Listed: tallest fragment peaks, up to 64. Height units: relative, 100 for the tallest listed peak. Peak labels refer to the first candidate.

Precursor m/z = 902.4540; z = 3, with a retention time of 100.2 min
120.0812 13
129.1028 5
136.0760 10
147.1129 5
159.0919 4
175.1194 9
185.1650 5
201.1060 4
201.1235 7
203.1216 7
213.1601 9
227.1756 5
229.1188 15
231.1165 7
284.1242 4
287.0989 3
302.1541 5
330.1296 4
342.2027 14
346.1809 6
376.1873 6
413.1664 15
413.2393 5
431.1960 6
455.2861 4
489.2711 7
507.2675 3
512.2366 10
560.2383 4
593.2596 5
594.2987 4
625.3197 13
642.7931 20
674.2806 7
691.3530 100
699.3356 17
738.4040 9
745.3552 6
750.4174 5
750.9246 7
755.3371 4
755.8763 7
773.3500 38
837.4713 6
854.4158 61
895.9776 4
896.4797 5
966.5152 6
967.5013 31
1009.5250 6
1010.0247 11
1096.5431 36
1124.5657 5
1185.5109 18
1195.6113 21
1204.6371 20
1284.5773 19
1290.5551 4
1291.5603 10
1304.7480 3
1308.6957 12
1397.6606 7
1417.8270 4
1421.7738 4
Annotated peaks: 175.1194 y1 +R, 507.2675 y4 +GFQ, 594.2987 y5 +S, 691.3530 y6 +P, 346.1809 y6 2+, 854.4158 y7 +Y, 967.5013 y8 +L, 1096.5431 y9 +E, 1195.6113 y10 +V, 1308.6957 y11 +L, 1421.7738 y12 +I, 231.1165 b2 +MV, 302.1541 b3 +A, 431.1960 b4 +E, 560.2383 b5 +E, 674.2806 b7 +GG, 773.3500 b8 +V, 1185.5109 b12, 1284.5773 b13 +V, 1397.6606 b14 +I, 755.3371 b8-H2O, 203.1216 a2, 745.3552 a8, 185.1650 int VI-CO, 201.1235 int EV-CO, 213.1601 int VI, 227.1756 int IL, 229.1188 int EV, 284.1242 int PAD, 330.1296 int AEE, 342.2027 int EVI, 413.1664 int PADE, 455.2861 int EVIL, 512.2366 int PADEV, 625.3197 int PADEVI, 120.0812 immonium F, 136.0760 immonium Y
Proposed sequence: MVAEEGGVPADEVILVELYPSGFQR (99%)
Modified residues: none | Bonds covered: 17 of 24 | Species: Homo sapiens | Measured neutral mass: 2704.340 Da

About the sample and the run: Sample species: Homo sapiens. The sample: material: kidney tissue; method: LC-MS/MS, Q Exactive HF. Enzymatic digestion was performed using trypsin. The spectra were recorded with HCD fragmentation.